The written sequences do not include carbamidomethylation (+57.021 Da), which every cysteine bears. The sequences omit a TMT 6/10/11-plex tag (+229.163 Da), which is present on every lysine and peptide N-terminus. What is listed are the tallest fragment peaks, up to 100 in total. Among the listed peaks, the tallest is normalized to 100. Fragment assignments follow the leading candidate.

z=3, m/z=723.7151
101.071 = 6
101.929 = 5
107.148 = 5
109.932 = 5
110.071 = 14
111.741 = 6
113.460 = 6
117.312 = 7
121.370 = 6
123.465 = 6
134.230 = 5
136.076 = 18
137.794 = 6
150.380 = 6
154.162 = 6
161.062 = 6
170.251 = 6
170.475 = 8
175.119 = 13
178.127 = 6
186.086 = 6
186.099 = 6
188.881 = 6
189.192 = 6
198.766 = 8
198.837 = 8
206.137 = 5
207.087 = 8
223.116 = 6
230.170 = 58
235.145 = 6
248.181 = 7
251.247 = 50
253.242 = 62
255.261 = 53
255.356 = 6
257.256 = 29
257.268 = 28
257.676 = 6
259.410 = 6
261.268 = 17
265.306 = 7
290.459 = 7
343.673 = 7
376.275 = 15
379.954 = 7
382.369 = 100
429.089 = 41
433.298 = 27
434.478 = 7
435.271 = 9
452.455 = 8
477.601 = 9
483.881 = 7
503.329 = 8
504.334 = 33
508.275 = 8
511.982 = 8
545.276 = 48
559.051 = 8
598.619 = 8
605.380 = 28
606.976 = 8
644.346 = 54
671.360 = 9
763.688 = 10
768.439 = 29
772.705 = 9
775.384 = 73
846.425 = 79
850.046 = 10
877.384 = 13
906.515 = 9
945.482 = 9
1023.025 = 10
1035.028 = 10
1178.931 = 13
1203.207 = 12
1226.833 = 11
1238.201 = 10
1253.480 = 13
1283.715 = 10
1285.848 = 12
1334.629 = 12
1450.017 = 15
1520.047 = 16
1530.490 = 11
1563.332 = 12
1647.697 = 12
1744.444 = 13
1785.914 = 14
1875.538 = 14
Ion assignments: 376.28 y1 +K | 433.30 y2 +G | 504.33 y3 +A | 605.38 y4 +T | 768.44 y5 +Y | 545.28 b3 +EAD | 644.35 b4 +V | 775.38 b5 +M | 846.43 b6 +A | 945.48 b7 +V | 101.07 imm Q | 136.08 imm Y | 230.17 whole tag
Suggested sequence: EADVMAVDGGQVYTAGK
Certainty: 0.99
Error: +2.1 ppm
Bonds covered: 10 of 16
Protein: Serotransferrin (A0A3Q2DRA0)
Precursor neutral mass: 2168.123 Da
Order not shown by the fragments: E1-D3, D8-V12

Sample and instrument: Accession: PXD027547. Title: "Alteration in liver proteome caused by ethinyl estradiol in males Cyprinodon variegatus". Organism of origin: Cyprinodon variegatus. Conditions of this sample: run type: fraction series; material: liver; sex: male; TMT mix: 5 ethinyl estradiol 100 ng/L pools and 5 solvent control (DMSO) pools; time: 7 days exposure. Digestion: trypsin. Acquisition was done on LTQ Orbitrap Elite.